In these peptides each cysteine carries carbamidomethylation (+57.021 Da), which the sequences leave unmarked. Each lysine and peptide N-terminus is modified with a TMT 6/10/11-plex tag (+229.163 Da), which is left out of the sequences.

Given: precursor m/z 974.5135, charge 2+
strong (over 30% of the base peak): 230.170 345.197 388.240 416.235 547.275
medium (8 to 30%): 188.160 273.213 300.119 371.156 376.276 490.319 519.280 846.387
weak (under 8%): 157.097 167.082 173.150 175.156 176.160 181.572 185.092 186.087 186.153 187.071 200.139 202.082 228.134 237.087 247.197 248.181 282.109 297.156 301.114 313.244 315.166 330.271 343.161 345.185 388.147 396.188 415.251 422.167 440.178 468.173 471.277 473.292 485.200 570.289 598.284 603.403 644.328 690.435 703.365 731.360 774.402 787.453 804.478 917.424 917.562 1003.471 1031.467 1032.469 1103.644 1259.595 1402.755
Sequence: DAMPSDANLNSINK
Confidence: 0.99
Close rivals: none
Modified residues: only the fixed ones; Precursor error: -0.7 ppm; Backbone bonds with an ion: 13 of 13; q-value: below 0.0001; From protein: Protein phosphatase 3 catalytic subunit alpha (Ppp3ca, P63328); Species: Mus musculus; Observed mass: 1947.012 Da; Order not shown by the fragments: none
Ion assignments: y1+ = 376.276, y2+ = 490.319, y3+ = 603.403, y4+ = 690.435, y5+ = 804.478, y6+ = 917.562, b1+ = 345.197, b2+ = 416.235, b3+ = 547.275, b4+ = 644.328, b5+ = 731.360, b6+ = 846.387, b7+ = 917.424, b8+ = 1031.467, y2-NH3+ = 473.292, y5-NH3+ = 787.453, a2+ = 388.240, a3+ = 519.280, a5+ = 703.365, a8+ = 1003.471, internal-PS-CO = 157.097, internal-PS-H2O = 167.082, internal-PS = 185.092, internal-AN = 186.087, internal-DA = 187.071, internal-NL-CO = 200.139, internal-NS = 202.082, internal-NL = 228.134, internal-PSD-H2O = 282.109, internal-LNS-H2O = 297.156, internal-PSD = 300.119, internal-DAN = 301.114, internal-LNS = 315.166, internal-PSDA = 371.156, internal-SDAN = 388.147, internal-PSDAN = 485.200, internal-PSDANL = 598.284, whole tag = 230.170, b8+ iso1 = 1032.469

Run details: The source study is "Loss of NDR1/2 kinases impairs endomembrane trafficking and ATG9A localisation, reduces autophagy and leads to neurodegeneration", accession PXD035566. Organism(s): Mus musculus. Sample conditions: strain: C57BL/6J background; material: hippocampus; time: postnatal day 20; extract: total proteome (phospho-enrichment flow-through), high-pH reversed-phase fraction; tmt mix: 5 control and 5 Ndr1/2 double knockout hippocampi; fraction: high-pH fraction 4. Cleavage enzyme: trypsin. The spectra come from Orbitrap Eclipse, and fragmentation was by HCD.